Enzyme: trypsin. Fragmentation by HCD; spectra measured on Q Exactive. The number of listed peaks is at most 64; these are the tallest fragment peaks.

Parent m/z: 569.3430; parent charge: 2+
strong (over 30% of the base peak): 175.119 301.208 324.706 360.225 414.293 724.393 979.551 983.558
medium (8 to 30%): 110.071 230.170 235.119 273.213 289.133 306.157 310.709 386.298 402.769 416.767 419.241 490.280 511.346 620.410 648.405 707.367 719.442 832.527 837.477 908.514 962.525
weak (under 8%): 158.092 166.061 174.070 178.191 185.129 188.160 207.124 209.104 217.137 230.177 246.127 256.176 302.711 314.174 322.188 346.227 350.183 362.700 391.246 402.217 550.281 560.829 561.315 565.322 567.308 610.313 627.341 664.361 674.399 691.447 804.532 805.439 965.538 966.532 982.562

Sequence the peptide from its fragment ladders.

The 2+ precursor ion, m/z 569.3430, has neutral mass 1136.671 Da.

Reading from the C-terminal end, the y series starts at water plus a proton (19.018):
y1 175.119: +156.101 = R
y2 306.157: +131.038 = M
y3 419.241: +113.084 = L/I
y4 490.280: +71.039 = A
y5 627.341: +137.061 = H
y6 724.393: +97.052 = P
y7 837.477: +113.084 = L/I
From the final y ion to the full peptide (MH+): 300.20 = A with the terminal +229.16

b series, read from the N-terminus, beginning at a proton (1.007):
b1 301.208: +300.201 = A with the terminal +229.16
b2 414.293: +113.085 = L/I
b3 511.346: +97.053 = P
b4 648.405: +137.059 = H
b5 719.442: +71.037 = A
b6 832.527: +113.085 = L/I
What remains between the final b ion and the whole peptide (MH+, less water)? 287.14 = a gap that fits M + R, or T + W (order open)

Matched peptide: [TMT6plex]-ALPHAIMR. Calculated mass: 1136.669 Da. The ladders do not distinguish L from I.

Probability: 99%
What each peak is: 110.071 = immonium H; 158.092 = y1-17; 175.119 = y1; 185.129 = internal-AI; 207.124 = internal-PH-28; 209.104 = internal-HA; 230.170 = tag ion; 235.119 = internal-PH; 273.213 = a1; 289.133 = y2-17; 301.208 = b1; 306.157 = y2; 314.174 = y5(2+); 322.188 = internal-HAI; 324.706 = b4(2+); 360.225 = b5(2+); 362.700 = y6(2+); 386.298 = a2; 402.217 = y3-17; 414.293 = b2; 416.767 = b6(2+); 419.241 = y3; 490.280 = y4; 511.346 = b3; 550.281 = internal-PHAIM; 560.829 = precursor-17(2+); 610.313 = y5-17; 620.410 = a4; 627.341 = y5; 648.405 = b4; 691.447 = a5; 707.367 = y6-17; 719.442 = b5; 724.393 = y6; 804.532 = a6; 832.527 = b6; 837.477 = y7